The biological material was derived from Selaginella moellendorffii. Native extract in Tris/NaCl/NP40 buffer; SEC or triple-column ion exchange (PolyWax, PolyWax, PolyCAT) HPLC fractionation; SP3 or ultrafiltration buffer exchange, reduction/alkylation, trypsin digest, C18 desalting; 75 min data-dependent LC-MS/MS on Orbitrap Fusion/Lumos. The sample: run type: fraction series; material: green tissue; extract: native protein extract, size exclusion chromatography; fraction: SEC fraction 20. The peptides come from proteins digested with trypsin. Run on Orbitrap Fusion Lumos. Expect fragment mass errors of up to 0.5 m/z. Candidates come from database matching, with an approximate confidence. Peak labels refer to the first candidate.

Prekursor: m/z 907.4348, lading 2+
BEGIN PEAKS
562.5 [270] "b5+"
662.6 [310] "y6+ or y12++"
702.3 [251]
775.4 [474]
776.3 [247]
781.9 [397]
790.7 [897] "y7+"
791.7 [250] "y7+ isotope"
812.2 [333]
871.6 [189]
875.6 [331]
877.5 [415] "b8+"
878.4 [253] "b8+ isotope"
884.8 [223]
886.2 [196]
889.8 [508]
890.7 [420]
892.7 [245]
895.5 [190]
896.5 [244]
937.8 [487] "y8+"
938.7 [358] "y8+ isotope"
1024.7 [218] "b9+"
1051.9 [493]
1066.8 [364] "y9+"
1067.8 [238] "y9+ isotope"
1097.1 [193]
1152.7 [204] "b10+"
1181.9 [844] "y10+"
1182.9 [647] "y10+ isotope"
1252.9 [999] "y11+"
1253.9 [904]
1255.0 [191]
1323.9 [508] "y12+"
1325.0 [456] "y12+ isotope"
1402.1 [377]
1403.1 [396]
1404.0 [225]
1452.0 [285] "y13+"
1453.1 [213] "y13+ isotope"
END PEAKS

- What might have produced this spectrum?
  SFQQAADEFQTELTAK
Probability: 0.99